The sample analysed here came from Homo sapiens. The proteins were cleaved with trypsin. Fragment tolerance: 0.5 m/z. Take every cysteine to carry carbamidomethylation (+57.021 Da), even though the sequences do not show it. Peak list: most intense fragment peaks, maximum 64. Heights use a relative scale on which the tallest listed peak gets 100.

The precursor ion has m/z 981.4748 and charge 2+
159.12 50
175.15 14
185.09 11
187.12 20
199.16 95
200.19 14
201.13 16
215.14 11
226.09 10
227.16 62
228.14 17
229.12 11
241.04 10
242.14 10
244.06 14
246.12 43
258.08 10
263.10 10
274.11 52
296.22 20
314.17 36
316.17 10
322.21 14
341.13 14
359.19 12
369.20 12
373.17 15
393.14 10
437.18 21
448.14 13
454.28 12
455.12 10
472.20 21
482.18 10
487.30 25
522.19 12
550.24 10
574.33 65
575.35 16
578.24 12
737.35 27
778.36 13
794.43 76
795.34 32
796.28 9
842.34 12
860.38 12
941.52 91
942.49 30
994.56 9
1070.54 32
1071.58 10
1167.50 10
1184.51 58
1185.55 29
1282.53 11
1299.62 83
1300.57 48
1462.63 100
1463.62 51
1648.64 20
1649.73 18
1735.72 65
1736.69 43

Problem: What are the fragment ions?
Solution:
  1462.63 y12
  199.16 a2 or y2-H2O
  941.52 y8
  1299.62 y11
  794.43 y7
  574.33 y5
  1735.72 y14
  227.16 b2
  1184.51 y10
  1463.62 y12 iso1
  159.12 immonium W
  1300.57 y11 iso1
  1736.69 y14 iso1
  314.17 b3
  795.34 y7 iso1
  1070.54 y9
  942.49 y8 iso1
  1185.55 y10 iso1
  737.35 y6
  487.30 y4
  472.20 a4
  1648.64 y13
  296.22 b3-H2O
  1649.73 y13 iso1
  575.35 y5 iso1
  373.17 y3
  778.36 b6
  1282.53 y11-NH3
  482.18 b4-H2O
  1071.58 y9 iso1
  1167.50 y10-NH3

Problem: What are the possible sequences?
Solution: LISWYDNEFGYSNRVV
Certainty: 0.99

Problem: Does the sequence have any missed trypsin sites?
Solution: 1; cleavage was missed after R14.